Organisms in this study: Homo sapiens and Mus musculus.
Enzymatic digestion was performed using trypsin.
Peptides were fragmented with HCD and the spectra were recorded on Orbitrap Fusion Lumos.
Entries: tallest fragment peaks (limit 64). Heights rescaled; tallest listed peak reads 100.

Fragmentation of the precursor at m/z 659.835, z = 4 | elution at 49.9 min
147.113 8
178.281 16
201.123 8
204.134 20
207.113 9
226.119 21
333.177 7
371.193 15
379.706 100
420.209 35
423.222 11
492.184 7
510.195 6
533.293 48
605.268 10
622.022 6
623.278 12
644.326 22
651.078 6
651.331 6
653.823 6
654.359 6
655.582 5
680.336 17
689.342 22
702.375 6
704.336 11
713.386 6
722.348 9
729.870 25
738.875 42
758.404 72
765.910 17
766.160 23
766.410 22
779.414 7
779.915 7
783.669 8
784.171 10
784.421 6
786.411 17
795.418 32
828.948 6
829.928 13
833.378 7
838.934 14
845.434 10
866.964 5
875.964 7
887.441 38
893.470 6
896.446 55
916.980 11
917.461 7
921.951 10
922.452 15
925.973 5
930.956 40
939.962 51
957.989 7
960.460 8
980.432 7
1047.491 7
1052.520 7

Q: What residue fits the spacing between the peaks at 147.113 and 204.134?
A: Gap 57.021: glycine (G), residue mass 57.021.

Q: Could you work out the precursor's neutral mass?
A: 2635.311 Da, which is the difference m/z − 1.00728 multiplied by 4.

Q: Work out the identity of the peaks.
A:
y1 +K	147.113
y2 +G	204.134
y3 +E	333.177
y4 +S	420.209
y5 +L	533.293
y7 +PQ	758.404
y7²⁺	379.706
y8 +S	845.434
y8²⁺	423.222
y9 +D	960.460
y10 +S	1047.491
y15²⁺	779.414
y16²⁺ +V	828.948
y17²⁺ +E	893.470
y18²⁺ +E	957.989
b4	510.195
b5 +L	623.278
b6 +V	722.348
b8 +EE	980.432
b11²⁺ +VAR	653.823
b12²⁺ +A	689.342
b13²⁺ +V	738.875
b14²⁺ +L	795.418
b15²⁺ +S	838.934
b16²⁺ +D	896.446
b17²⁺ +S	939.962
b19²⁺ +PQ	1052.520
y6-NH3	644.326
y7-NH3²⁺	371.193
b4-H2O	492.184
b5-H2O	605.268
b6-H2O	704.336
b7-H2O	833.378
b12-H2O²⁺	680.336
b13-H2O²⁺	729.870
b14-H2O²⁺	786.411
b15-H2O²⁺	829.928
b16-H2O²⁺	887.441
b17-H2O²⁺	930.956
precursor-NH3⁴⁺	655.582
internal LS	201.123
internal PQ	226.119
y15²⁺+i	779.915

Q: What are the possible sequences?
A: EQDHLVEEVARAVLSDSPQLSEGK (99%)

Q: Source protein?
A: HAUS augmin-like complex subunit 6 (HAUS6, Q7Z4H7, Homo sapiens), residues 536 to 559.

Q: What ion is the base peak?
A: At m/z 379.706: y7²⁺, corresponding to the last 7 residues (PQLSEGK), charge 2+.

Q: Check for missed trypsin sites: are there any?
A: 1 altogether: after R11.

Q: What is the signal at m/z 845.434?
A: Identity of m/z 845.434: y8 - the last 8 residues (SPQLSEGK), charge 1+.